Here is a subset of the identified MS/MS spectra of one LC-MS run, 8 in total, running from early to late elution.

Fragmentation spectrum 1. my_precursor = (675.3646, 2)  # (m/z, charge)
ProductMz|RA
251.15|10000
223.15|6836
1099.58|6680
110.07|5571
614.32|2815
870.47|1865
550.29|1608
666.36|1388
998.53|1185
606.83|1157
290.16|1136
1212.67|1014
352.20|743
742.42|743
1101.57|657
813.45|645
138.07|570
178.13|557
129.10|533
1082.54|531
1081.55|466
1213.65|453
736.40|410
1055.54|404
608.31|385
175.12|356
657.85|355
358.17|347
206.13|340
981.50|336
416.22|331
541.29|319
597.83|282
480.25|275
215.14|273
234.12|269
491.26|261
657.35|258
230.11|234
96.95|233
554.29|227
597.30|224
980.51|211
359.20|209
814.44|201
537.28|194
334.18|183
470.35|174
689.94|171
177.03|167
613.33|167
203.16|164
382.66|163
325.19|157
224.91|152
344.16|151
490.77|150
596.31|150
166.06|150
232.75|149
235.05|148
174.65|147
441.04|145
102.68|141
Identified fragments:
- y1 +R, 175.12
- y3 +PS, 359.20
- y4 +G, 416.22
- y6 +PT, 614.32
- y7 +K, 742.42
- y8 +A, 813.45
- y9 +G, 870.47
- y10 +Q, 998.53
- y11 +T, 1099.58
- y11²⁺, 550.29
- y12 +L, 1212.67
- y12²⁺, 606.83
- b2 +HL, 251.15
- b3 +T, 352.20
- b4 +Q, 480.25
- b5 +G, 537.28
- b6 +A, 608.31
- b7 +K, 736.40
- y6-H2O, 596.31
- y6-NH3, 597.30
- y10-H2O, 980.51
- y10-NH3, 981.50
- y10-H2O²⁺, 490.77
- y10-NH3²⁺, 491.26
- y11-NH3, 1082.54
- y11-H2O²⁺, 541.29
- y12-H2O²⁺, 597.83
- b3-H2O, 334.18
- a2, 223.15
- precursor-H2O²⁺, 666.36
- int LT, 215.14
- int TQ, 230.11
- int TQGA, 358.17
- Imm-H, 110.07
Candidates, best first:
* HLTQGAKPTGPSR, secure, 99%
Formula: C57H96N20O18
Protein: DNA-directed RNA polymerase subunit omega (rpoZ, A0A0K2GC18)
Location: 32-44

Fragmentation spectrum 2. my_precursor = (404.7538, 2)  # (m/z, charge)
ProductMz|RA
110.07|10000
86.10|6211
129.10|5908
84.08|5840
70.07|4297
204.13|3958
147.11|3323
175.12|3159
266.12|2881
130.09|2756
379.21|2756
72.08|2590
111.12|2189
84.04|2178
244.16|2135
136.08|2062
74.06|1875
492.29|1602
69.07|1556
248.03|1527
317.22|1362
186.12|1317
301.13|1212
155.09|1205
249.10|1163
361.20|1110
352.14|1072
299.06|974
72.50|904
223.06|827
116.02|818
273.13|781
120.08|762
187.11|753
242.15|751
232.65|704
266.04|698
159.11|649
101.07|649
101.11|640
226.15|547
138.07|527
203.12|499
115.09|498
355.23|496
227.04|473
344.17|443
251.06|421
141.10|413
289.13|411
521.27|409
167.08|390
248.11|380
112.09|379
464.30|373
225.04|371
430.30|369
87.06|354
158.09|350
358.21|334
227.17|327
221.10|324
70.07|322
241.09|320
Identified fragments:
- y1 +K, 147.11
- y2 +G, 204.13
- y3 +I, 317.22
- y4 +I, 430.30
- b2 +HQ, 266.12
- b3 +I, 379.21
- b4 +I, 492.29
- y1-H2O, 129.10
- y1-NH3, 130.09
- y2-H2O, 186.12
- y2-NH3, 187.11
- b2-H2O, 248.11
- b2-NH3, 249.10
- b3-H2O, 361.20
- a4, 464.30
- int QII, 355.23
- Imm-Q-NH3, 84.04
- Imm-K-NH3, 84.08
- Imm-L/I, 86.10
- Imm-Q, 101.07
- Imm-K, 101.11
- Imm-H, 110.07
Candidates, best first:
* HQIIIGK, secure, 99%
Formula: C37H65N11O9
Protein: Phosphoglucosamine mutase (glmM, A0A0K2GC66)
Location: 50-56

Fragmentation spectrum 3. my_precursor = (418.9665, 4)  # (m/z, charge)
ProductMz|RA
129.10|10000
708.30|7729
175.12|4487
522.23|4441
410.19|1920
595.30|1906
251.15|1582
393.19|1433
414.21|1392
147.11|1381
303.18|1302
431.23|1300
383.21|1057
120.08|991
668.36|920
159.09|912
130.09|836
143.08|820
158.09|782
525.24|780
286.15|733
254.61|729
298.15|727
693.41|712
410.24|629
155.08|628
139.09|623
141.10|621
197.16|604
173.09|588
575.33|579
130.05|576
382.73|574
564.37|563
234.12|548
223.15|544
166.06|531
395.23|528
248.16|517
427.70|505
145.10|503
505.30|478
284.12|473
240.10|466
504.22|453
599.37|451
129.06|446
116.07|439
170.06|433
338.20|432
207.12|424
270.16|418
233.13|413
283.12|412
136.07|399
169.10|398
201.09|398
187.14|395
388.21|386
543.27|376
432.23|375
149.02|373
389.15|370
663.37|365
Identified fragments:
- y1 +R, 175.12
- y2 +Q, 303.18
- y3 +Q, 431.23
- b2 +LH, 251.15
- b3 +H, 388.21
- y1-NH3, 158.09
- y2-NH3, 286.15
- y3-NH3, 414.21
- a2, 223.15
- int PGE, 284.12
Candidates, best first:
* LHHKPGELSGGEQQR, probable, 90%
Formula: C70H113N25O23
Protein: Lipoprotein-releasing system, ATP-binding protein LolD (lolD, A0A0K2GCM8)
Location: 135-149

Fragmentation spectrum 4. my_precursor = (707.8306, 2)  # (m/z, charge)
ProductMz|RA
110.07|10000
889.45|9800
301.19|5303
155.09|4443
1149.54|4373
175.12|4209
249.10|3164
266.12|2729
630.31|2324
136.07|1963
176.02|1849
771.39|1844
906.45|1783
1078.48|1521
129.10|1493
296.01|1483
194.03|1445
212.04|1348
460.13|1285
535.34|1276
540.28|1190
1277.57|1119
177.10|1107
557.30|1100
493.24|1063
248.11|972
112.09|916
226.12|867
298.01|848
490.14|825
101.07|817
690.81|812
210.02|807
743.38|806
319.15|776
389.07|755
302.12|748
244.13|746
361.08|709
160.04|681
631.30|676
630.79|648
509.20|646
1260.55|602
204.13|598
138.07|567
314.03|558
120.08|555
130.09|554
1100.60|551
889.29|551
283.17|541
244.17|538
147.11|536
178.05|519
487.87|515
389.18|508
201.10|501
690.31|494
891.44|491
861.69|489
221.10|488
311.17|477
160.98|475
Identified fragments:
- y1 +R, 175.12
- y4 +FNG, 493.24
- y5 +H, 630.31
- y6 +I, 743.38
- y7 +Y, 906.45
- y9 +GD, 1078.48
- y10 +A, 1149.54
- b2 +HQ, 266.12
- b5 +AGD, 509.20
- y11-NH3, 1260.55
- y11-NH3²⁺, 630.79
- b2-H2O, 248.11
- b2-NH3, 249.10
- b3-H2O, 319.15
- Imm-Q, 101.07
- Imm-H, 110.07
- Imm-R-NH3, 112.09
- Imm-F, 120.08
- Imm-Y, 136.07
Candidates, best first:
* HQAGDYIHFNGR, secure, 99%
Formula: C62H87N21O18
Protein: Plastocyanin-like domain-containing protein (NITMOv2_3660, A0A0K2GHG0)
Location: 1168-1179

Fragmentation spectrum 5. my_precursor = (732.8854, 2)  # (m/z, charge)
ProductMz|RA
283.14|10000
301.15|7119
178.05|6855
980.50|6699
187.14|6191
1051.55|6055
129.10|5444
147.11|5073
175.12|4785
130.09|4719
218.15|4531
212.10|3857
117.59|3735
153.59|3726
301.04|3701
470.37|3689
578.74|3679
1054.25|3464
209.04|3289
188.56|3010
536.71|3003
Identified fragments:
- y1 +K, 147.11
- y2 +A, 218.15
- y9, 980.50
- y10 +A, 1051.55
- b4, 301.15
- y1-H2O, 129.10
- y1-NH3, 130.09
- b4-H2O, 283.14
Candidates, best first:
* AGATIASGKDEVFAK, probable, 90%
Formula: C64H105N17O22
Protein: Alanine dehydrogenase (ald, A0A0K2G9F4)
Location: 53-67

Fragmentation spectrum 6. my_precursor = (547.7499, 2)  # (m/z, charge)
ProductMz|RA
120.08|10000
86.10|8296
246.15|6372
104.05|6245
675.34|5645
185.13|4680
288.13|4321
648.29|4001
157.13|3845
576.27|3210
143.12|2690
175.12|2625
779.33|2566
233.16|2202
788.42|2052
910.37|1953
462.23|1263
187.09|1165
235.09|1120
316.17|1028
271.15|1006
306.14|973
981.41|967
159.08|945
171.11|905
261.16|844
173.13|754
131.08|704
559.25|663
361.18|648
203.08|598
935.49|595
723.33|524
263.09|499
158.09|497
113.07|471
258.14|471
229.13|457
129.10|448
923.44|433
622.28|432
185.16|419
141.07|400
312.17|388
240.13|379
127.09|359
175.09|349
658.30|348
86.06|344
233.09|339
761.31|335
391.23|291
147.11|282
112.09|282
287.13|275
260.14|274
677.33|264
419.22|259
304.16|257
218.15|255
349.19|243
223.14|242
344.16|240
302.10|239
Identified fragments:
- y1 +R, 175.12
- y2 +A, 246.15
- y3 +D, 361.18
- y6 +TGE, 648.29
- y7 +M, 779.33
- y8 +M, 910.37
- y9 +A, 981.41
- b2 +LA, 185.13
- b3 +M, 316.17
- y1-NH3, 158.09
- y2-NH3, 229.13
- y3-NH3, 344.16
- a2, 157.13
- int AM-CO, 175.09
- int AM, 203.08
- int MT, 233.09
- int MM-CO, 235.09
- int MM, 263.09
- int GED, 302.10
- Imm-L/I, 86.10
- Imm-M, 104.05
- Imm-R-NH3, 112.09
Candidates, best first:
* LAMMTGEDAR, secure, 99%
Formula: C43H75N13O16S2
Protein: DNA-directed RNA polymerase subunit omega (rpoZ, A0A0K2GC18)
Location: 87-96
Another precursor seems to contribute: GTFIVNGTER [z=2] - b2 159.08, y2 304.16, b3 306.14, y4 462.23, y5 576.27, y6 675.34, y7 788.42, y8 935.49

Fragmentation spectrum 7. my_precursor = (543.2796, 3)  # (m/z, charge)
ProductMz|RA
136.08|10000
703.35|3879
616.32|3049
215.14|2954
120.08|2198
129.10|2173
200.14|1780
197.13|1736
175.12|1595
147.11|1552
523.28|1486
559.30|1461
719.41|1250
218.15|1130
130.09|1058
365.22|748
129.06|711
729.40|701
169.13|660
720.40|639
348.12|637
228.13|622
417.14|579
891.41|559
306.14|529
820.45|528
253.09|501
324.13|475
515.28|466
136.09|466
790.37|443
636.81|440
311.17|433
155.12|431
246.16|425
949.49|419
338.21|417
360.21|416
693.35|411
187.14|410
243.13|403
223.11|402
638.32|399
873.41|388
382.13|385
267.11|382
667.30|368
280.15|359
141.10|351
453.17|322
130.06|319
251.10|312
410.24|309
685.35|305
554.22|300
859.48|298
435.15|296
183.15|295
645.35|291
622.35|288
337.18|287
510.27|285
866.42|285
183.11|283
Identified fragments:
- y1 +K, 147.11
- y2 +A, 218.15
- y3 +F, 365.22
- y3²⁺, 183.11
- y5 +SA, 523.28
- y6 +V, 622.35
- y7 +P, 719.41
- y7²⁺, 360.21
- y8 +T, 820.45
- y9 +E, 949.49
- y12²⁺ +ADH, 636.81
- y13²⁺ +L, 693.35
- b2 +EI, 243.13
- y1-H2O, 129.10
- y1-NH3, 130.09
- y2-H2O, 200.14
- b3-H2O, 338.21
- b7-H2O, 790.37
- b8-H2O, 891.41
- a2, 215.14
- int SAF, 306.14
- int ADH, 324.13
- int DHE, 382.13
- int ADHE, 453.17
- Imm-F, 120.08
Candidates, best first:
* EILADHETPVSAFAK, secure, 99%
Formula: C73H114N18O24
Protein: Anthranilate synthase component 1 (trpE, A0A0K2GCN8)
Location: 28-42

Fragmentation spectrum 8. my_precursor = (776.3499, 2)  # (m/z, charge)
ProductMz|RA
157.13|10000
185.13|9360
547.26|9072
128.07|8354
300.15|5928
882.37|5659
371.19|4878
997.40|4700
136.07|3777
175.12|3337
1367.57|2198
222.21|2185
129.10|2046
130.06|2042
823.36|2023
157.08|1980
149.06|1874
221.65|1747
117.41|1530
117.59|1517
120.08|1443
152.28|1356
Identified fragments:
- y1 +R, 175.12
- y4 +GWE, 547.26
- y7 +GYD, 882.37
- y8 +D, 997.40
- y12, 1367.57
- b2 +AL, 185.13
- b4 +AD, 371.19
- a2, 157.13
- int LAD, 300.15
- Imm-Y, 136.07
Candidates, best first:
* ALADLADGYDGWER, probable, 90%
Formula: C68H98N18O24
Protein: Csm6 6H domain-containing protein (NITMOv2_4618, A0A0K2GJ71)
Location: 196-209

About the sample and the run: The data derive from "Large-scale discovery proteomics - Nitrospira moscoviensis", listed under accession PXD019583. Sample source (organism): Nitrospira moscoviensis. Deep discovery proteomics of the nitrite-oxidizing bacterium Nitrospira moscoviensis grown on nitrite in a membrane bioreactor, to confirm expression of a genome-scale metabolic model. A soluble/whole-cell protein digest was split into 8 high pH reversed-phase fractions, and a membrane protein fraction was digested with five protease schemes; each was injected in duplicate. Sample conditions: run type: fraction series; strain: M-1; genome: NZ_CP011801.1; material: cells; medium: NOB mineral salts medium with nitrite; setting: membrane bioreactor, steady state; extract: soluble protein fraction, high pH reversed-phase fractionated; fraction: high pH fraction 3. The proteins had been digested by trypsin. Instrument used: Q Exactive.